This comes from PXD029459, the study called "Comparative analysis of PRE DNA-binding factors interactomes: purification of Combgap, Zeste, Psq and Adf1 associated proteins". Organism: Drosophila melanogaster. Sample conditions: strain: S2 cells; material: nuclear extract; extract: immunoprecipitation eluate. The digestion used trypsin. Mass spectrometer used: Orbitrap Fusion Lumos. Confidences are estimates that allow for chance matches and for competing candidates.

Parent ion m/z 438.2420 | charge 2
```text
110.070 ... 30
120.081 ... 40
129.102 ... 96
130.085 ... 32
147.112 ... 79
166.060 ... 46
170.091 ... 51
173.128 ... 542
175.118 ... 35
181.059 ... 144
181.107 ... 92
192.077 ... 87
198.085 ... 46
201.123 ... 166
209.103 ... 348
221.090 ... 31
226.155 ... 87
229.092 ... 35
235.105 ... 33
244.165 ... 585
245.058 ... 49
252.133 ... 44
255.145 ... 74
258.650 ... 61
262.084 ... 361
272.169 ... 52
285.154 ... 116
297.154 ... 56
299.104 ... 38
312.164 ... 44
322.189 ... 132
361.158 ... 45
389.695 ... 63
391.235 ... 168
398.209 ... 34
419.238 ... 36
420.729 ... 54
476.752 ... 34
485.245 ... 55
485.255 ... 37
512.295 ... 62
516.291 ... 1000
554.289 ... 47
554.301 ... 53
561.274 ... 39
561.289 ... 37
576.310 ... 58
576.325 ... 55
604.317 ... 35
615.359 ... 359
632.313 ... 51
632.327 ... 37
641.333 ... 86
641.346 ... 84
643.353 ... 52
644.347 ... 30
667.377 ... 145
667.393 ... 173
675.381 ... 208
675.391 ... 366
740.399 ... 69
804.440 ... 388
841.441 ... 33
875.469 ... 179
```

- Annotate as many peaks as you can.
  * 147.112 = y1
* 244.165 = y2
* 391.235 = y3
* 554.301 = y4
* 667.377 = y5
* 804.440 = y6
* 209.103 = b2
* 322.189 = b3
* 485.255 = b4
* 632.313 = b5
* 129.102 = y1-H2O
* 130.085 = y1-NH3
* 226.155 = y2-H2O
* 181.107 = a2
* 110.070 = immonium H
* 120.081 = immonium F

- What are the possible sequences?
  AHLYFPK
Confidence: very high

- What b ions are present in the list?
  b2, b3, b4 and b5.

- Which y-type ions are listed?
  y1, y2, y3, y4, y5 and y6.

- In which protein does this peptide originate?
  E2 ubiquitin-conjugating enzyme (BcDNA:RE63412, Q8SYG3), residues 57 to 63.

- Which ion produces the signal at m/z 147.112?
  m/z 147.112 is labelled y1, which refers to the last residue (K), charge 1+.